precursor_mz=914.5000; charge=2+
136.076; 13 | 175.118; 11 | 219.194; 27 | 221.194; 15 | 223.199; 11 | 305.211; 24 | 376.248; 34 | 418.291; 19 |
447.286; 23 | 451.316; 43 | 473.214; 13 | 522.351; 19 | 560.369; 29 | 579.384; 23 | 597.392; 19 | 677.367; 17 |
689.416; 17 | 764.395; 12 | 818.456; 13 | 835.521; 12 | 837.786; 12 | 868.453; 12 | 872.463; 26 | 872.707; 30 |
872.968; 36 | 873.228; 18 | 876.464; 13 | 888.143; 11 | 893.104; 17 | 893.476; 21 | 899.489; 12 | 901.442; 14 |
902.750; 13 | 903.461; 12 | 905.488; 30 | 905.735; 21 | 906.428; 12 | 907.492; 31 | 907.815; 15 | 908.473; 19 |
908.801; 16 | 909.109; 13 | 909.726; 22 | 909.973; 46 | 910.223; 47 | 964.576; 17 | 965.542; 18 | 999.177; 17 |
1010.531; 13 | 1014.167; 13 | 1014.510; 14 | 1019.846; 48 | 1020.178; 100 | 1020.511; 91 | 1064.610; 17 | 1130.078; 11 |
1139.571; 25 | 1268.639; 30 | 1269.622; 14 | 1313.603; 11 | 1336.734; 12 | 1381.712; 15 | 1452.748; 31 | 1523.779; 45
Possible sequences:
  [iTRAQ8plex]-AALEEFVSGVQAFR, probability 0.99
Mods: an iTRAQ 8-plex tag on the N-terminus
Chemical formula: C76[13C]7H130N21[15N]O24
Backbone bonds with an ion: 9 of 13
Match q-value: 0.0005
Measured neutral mass: 1826.985 Da
Interpreted peaks: y_1+ = 175.118, whole tag = 305.211, b_1+ = 376.248, b_2+ = 447.286, b_3+ = 560.369, y_6+ = 677.367, b_4+ = 689.416, y_7+ = 764.395, b_5+ = 818.456, prec-H2O++ = 905.488, b_6+ = 965.542, y_9+ = 1010.531, b_7+ = 1064.610, y_10+ = 1139.571, y_11+ = 1268.639, y_12+ = 1381.712, y_13+ = 1452.748

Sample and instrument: Material from Phaeodactylum tricornutum was analysed. Sample conditions: material: cells. Proteins were subjected to digestion with trypsin. Analysis was carried out on LTQ Orbitrap Velos.